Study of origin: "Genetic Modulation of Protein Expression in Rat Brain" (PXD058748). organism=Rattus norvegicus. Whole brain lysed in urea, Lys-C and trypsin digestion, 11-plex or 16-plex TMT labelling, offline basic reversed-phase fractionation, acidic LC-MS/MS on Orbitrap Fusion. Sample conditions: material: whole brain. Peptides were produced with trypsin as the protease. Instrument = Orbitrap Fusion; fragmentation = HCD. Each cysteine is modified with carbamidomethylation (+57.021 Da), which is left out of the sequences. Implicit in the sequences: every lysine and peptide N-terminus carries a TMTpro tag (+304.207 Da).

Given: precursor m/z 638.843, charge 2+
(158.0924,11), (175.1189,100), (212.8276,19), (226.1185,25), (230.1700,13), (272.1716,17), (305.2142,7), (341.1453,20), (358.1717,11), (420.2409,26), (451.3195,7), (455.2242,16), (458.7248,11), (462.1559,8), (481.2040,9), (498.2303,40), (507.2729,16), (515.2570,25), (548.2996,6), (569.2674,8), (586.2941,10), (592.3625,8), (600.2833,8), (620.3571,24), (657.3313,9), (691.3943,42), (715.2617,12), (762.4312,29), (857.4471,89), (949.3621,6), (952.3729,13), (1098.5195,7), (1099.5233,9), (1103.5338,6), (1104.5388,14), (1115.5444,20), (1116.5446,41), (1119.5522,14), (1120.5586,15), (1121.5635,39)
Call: DSLAAPQDR
ID confidence: near certain, 99%
PTMs: only the fixed ones
Chemical formula: C47[13C]7H90N14[15N]2O19
Theoretical neutral mass: 1275.6744 Da
Explained intensity: 60%
Bonds covered: 6 of 8
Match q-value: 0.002
From protein: Isoform 2 of Septin-5 (Septin5, Q9JJM9-2)
Location: 2-10
Observed mass: 1275.671 Da
Assigned peaks: 158.0924 y1-NH3 | 175.1189 y1 | 226.1185 internal PQ | 305.2142 intact tag | 341.1453 internal PQD | 420.2409 b1 | 498.2303 y4-NH3 | 507.2729 b2 | 515.2570 y4 | 569.2674 y5-NH3 | 586.2941 y5 | 592.3625 a3 | 620.3571 b3 | 657.3313 y6 | 691.3943 b4 | 762.4312 b5 | 857.4471 y8